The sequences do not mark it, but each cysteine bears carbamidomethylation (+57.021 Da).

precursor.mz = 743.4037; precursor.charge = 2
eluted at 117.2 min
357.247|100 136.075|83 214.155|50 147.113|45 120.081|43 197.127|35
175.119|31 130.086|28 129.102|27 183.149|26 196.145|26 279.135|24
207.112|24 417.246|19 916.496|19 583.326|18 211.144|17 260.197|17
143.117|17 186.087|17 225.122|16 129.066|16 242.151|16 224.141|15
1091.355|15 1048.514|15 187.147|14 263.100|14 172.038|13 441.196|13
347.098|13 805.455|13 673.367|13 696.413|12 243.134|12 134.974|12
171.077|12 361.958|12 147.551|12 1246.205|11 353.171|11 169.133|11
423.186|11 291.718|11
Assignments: {"y1": 147.113, "y2": 260.197, "y3": 357.247, "y6": 673.367, "b2": 242.151, "y1-H2O": 129.102, "y1-NH3": 130.086, "b2-H2O": 224.141, "b2-NH3": 225.122, "b4-NH3": 441.196, "a2": 214.155}
Peptide: QIESLIECGVPLK
Estimated confidence: highly likely, 90%
Formula: C65H112N16O21S | Calculated monoisotopic mass: 1484.7909 Da | Error: +1.3 ppm | Explained intensity: 35% | Backbone bonds with an ion: 5 of 12 | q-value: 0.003 | Species: Proteus mirabilis | Residues whose order the peaks leave open: Q1-I2, E3-E7, C8-V10

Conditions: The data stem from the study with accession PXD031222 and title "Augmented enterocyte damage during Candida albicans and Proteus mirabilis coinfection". Species in the dataset: Candida albicans and Proteus mirabilis HI4320. Sample conditions: strain: HI4320; medium: KBM cell culture medium; treatment: none (unconditioned medium); time: 5 h. Protease for the digest: trypsin. Spectra from Q Exactive HF.